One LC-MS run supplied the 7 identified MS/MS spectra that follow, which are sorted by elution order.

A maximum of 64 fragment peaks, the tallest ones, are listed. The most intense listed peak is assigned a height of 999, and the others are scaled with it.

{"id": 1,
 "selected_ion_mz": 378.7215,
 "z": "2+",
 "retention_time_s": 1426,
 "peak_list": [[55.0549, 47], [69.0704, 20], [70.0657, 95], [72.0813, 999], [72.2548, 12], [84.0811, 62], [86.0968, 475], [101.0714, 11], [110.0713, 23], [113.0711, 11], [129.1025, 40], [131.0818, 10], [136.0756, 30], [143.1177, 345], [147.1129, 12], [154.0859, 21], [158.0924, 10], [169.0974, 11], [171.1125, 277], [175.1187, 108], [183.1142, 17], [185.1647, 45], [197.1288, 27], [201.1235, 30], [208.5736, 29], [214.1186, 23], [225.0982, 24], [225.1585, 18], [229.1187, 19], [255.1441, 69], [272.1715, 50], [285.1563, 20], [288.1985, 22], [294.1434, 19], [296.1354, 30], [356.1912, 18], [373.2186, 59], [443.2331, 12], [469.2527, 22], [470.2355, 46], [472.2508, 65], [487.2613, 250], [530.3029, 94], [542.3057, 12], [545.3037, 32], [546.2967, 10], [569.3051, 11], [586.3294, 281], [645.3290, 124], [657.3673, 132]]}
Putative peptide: VAVNTPR
Estimated confidence: 0.99
Bonds covered: 6 of 6; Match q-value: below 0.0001; Source protein: Bifunctional NAD(P)H-hydrate repair enzyme (nnrD, A0A9R0NRE0)
Explained peaks: y1+ (175.1187) | y2+ (272.1715) | y3+ (373.2186) | y4+ (487.2613) | y5+ (586.3294) | y6+ (657.3673) | b2+ (171.1125) | y1-NH3+ (158.0924) | y2-NH3+ (255.1441) | y3-NH3+ (356.1912) | y4-H2O+ (469.2527) | y4-NH3+ (470.2355) | y5-NH3+ (569.3051) | y5-NH3++ (285.1563) | a2+ (143.1177) | int. VN (214.1186) | immonium P (70.0657) | immonium V (72.0813)

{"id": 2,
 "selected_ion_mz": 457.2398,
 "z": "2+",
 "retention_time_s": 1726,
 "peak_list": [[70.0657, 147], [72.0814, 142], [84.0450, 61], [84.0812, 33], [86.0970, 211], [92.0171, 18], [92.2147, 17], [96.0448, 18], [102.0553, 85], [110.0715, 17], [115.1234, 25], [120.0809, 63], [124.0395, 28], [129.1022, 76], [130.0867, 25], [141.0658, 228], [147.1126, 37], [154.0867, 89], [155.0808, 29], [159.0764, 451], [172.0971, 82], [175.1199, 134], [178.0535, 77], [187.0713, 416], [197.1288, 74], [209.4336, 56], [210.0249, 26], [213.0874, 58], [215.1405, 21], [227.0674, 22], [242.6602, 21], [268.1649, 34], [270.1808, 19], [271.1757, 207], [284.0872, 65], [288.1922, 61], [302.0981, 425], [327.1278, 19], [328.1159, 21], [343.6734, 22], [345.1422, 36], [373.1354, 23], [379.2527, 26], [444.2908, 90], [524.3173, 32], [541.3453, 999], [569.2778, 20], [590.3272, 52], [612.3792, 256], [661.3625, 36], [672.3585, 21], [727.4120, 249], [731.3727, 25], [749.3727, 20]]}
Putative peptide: GEDAPGLVR
Estimated confidence: 0.99
Bonds covered: 5 of 8; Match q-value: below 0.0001; Source protein: 6-deoxyerythronolide-B synthase (RAM_03175, A0A9R0NRA2)
Explained peaks: y1+ (175.1199) | y4+ (444.2908) | y5+ (541.3453) | y5++ (271.1757) | y6+ (612.3792) | y7+ (727.4120) | b2+ (187.0713) | b3+ (302.0981) | b4+ (373.1354) | y5-NH3+ (524.3173) | b3-H2O+ (284.0872) | a2+ (159.0764) | a4+ (345.1422) | int. PG (155.0808) | int. PGL (268.1649) | int. GLV (270.1808) | immonium P (70.0657) | immonium V (72.0814) | immonium E-H2O (84.0450) | immonium L/I (86.0970) | immonium E (102.0553)

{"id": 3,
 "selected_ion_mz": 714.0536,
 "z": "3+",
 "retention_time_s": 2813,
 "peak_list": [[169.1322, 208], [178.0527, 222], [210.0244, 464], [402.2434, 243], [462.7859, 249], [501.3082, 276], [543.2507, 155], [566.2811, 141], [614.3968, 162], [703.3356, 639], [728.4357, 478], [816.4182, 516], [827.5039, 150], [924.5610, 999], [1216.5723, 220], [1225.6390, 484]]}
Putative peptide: HLPPEEIVGDEPVNLVGAVR
Estimated confidence: 0.90
Bonds covered: 9 of 19; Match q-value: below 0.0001; Source protein: Glutamate dehydrogenase (RAM_35035, A0A9R0UC81)
Explained peaks: y4+ (402.2434) | y5+ (501.3082) | y6+ (614.3968) | y7+ (728.4357) | y8+ (827.5039) | y9+ (924.5610) | y9++ (462.7859) | y12+ (1225.6390) | b6+ (703.3356) | b7+ (816.4182) | b11+ (1216.5723) | int. PPEEI (566.2811)

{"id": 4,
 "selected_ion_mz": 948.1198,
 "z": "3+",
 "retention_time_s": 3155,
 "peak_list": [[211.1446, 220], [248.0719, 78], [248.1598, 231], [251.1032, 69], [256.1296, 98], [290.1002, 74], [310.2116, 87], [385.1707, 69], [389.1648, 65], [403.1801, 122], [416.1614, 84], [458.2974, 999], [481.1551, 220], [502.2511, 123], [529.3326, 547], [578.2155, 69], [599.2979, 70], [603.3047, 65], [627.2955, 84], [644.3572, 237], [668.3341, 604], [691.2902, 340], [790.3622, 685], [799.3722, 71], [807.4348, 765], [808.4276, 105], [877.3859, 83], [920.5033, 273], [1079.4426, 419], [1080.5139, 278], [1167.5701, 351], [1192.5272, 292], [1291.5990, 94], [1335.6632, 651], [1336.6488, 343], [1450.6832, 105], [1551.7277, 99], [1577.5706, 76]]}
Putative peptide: YSDDPIVSSDIVTDPASC[+57.0215]IYDAPLTK
Estimated confidence: 0.99
Bonds covered: 18 of 25; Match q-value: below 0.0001; Source protein: Glyceraldehyde-3-phosphate dehydrogenase (RAM_14220, A0A9R0NVE4)
Explained peaks: y2+ (248.1598) | y4+ (458.2974) | y5+ (529.3326) | y6+ (644.3572) | y7+ (807.4348) | y8+ (920.5033) | y10+ (1167.5701) | y12+ (1335.6632) | y12++ (668.3341) | y13+ (1450.6832) | y14+ (1551.7277) | b2+ (251.1032) | b4+ (481.1551) | b5+ (578.2155) | b6+ (691.2902) | b7+ (790.3622) | b8+ (877.3859) | b10+ (1079.4426) | b11+ (1192.5272) | b12+ (1291.5990) | int. PI (211.1446) | int. PAS (256.1296) | int. PIV (310.2116) | int. TDPA (385.1707) | int. VSSD (389.1648) | int. SSDI (403.1801) | int. PASC[+57.0215] (416.1614) | int. PIVSSD (599.2979)

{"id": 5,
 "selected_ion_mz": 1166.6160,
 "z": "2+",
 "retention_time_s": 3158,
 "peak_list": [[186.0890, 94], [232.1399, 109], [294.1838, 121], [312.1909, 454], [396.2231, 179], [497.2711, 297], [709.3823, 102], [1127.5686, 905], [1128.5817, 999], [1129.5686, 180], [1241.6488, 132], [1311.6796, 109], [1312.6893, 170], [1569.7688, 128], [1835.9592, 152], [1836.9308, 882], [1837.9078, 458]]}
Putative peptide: ANPLTPVAQEALPEGDLAEALGR
Estimated confidence: 0.90
Bonds covered: 6 of 22; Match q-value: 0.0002; Source protein: Uncharacterized protein (RAM_06320, A0A9R0NSD7)
Explained peaks: y2+ (232.1399) | y11+ (1127.5686) | y13+ (1311.6796) | y18+ (1835.9592) | b2+ (186.0890) | b4+ (396.2231) | b5+ (497.2711) | int. PLT (312.1909) | y11+ isotope (1128.5817) | y13+ isotope (1312.6893)

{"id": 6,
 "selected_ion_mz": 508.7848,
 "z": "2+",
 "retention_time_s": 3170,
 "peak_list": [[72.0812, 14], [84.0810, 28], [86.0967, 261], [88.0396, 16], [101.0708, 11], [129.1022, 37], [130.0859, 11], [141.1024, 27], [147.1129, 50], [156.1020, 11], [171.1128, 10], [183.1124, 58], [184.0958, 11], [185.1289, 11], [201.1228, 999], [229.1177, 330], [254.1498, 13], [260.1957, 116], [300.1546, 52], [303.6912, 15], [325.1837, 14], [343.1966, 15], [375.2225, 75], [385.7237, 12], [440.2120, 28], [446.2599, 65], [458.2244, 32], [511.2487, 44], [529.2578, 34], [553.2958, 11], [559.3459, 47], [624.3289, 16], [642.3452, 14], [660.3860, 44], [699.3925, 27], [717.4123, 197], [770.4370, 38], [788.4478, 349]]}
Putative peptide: DLAGTLADLK
Estimated confidence: 0.99
Bonds covered: 8 of 9; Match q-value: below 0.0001; Source protein: Glyoxalase/bleomycin resistance protein/dioxygenase (RAM_34285, A0A9R0UC27)
Explained peaks: y1+ (147.1129) | y2+ (260.1957) | y3+ (375.2225) | y4+ (446.2599) | y5+ (559.3459) | y6+ (660.3860) | y7+ (717.4123) | y8+ (788.4478) | b2+ (229.1177) | b3+ (300.1546) | b5+ (458.2244) | b7+ (642.3452) | y1-H2O+ (129.1022) | y1-NH3+ (130.0859) | y8-H2O+ (770.4370) | y8-H2O++ (385.7237) | b5-H2O+ (440.2120) | b6-H2O+ (553.2958) | b7-H2O+ (624.3289) | a1+ (88.0396) | a2+ (201.1228) | int. LA (185.1289) | int. LAGT (343.1966) | immonium K-NH3 (84.0810) | immonium L/I (86.0967)

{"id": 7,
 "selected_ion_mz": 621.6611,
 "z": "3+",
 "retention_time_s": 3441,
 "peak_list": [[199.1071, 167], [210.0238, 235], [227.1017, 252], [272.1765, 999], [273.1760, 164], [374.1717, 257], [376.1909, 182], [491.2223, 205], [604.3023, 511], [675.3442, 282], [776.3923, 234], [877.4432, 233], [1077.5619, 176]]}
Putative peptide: WIPEFLSLTTALDNSR
Estimated confidence: 0.90
Bonds covered: 7 of 15; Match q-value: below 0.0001; Source protein: Phosphoserine aminotransferase (serC, A0A9R0P6B8)
Explained peaks: y3+ (376.1909) | y4+ (491.2223) | y5+ (604.3023) | y6+ (675.3442) | y7+ (776.3923) | y8+ (877.4432) | y10+ (1077.5619) | a2+ (272.1765) | int. PE-CO (199.1071) | int. PE (227.1017) | int. PEF (374.1717)

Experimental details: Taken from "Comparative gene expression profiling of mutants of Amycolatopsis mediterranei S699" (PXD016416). Biological source: Amycolatopsis mediterranei S699. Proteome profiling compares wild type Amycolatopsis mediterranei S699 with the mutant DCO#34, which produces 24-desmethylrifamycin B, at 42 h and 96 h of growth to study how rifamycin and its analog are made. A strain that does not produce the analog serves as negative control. The protease here was trypsin. Instrument of acquisition: Q Exactive.